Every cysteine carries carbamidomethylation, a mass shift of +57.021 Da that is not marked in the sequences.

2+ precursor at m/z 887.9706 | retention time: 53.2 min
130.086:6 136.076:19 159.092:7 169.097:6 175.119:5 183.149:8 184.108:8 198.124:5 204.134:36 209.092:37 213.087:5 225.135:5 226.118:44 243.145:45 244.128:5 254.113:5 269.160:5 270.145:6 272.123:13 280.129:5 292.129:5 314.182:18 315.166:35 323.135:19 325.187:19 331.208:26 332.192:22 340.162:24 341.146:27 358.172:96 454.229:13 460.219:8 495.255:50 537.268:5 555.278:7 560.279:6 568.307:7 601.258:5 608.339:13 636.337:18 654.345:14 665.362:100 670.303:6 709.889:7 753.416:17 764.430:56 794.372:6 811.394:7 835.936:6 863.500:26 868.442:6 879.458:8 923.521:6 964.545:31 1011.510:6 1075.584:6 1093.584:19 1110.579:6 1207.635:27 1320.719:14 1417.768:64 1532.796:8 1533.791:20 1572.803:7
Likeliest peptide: unassigned

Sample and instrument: Biological source: Mus musculus. Experimental condition: material: soleus muscle fiber sarcoplasm, laser-microdissected; extract: tryptic digest. Cleavage enzyme: trypsin. MS/MS acquired on Q Exactive.